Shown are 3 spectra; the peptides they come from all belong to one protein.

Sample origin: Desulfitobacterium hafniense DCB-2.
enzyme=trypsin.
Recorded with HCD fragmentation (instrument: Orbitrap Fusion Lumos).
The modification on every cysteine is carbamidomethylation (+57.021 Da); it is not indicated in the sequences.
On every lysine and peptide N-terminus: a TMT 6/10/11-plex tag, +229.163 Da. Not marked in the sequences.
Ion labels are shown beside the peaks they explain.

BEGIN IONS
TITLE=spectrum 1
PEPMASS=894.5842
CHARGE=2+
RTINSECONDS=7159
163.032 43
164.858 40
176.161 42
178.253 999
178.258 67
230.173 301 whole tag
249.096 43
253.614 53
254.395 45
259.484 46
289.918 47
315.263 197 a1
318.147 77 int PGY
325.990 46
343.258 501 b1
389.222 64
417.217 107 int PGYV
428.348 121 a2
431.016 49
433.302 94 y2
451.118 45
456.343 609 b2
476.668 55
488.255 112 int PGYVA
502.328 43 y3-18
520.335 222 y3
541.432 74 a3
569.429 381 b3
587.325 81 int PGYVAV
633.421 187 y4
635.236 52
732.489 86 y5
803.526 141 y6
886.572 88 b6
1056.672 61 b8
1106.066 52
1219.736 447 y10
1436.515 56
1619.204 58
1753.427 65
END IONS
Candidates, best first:
1) LIIPGYVAVISGK [99%]

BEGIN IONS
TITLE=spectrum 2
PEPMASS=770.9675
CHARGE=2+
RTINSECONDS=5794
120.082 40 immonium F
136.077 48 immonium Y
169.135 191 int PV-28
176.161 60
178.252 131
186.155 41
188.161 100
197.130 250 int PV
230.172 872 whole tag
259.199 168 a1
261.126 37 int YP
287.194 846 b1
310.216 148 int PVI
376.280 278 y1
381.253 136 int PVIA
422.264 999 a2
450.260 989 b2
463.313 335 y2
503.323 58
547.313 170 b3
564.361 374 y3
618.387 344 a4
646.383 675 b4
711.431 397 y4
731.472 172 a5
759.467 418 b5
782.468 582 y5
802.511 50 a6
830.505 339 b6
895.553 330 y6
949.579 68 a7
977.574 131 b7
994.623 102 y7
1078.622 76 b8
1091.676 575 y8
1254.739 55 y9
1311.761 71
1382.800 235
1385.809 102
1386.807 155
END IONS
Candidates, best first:
1) GYPVIAFTSK [99%]

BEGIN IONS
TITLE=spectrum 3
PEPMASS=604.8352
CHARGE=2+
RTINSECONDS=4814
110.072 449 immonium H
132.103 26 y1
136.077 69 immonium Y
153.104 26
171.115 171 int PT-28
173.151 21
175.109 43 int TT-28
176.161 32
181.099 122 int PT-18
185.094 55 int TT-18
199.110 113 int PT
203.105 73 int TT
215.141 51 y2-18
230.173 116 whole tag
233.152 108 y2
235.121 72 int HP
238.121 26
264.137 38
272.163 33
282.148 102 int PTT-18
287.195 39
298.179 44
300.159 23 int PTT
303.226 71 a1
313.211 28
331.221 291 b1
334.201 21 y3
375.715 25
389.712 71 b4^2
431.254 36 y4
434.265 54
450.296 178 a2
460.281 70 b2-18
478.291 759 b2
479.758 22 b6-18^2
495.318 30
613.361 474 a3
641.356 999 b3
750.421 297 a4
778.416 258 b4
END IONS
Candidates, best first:
1) TFYHPTTL [99%]

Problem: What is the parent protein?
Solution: CO dehydrogenase/acetyl-CoA synthase delta subunit, TIM barrel (Dhaf_2796, B8FXA1).

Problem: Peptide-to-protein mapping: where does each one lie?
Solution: TFYHPTTL (84-91), GYPVIAFTSK (258-267), LIIPGYVAVISGK (402-414).

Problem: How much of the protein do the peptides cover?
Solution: Covered: 31 of 440 residues = 7%.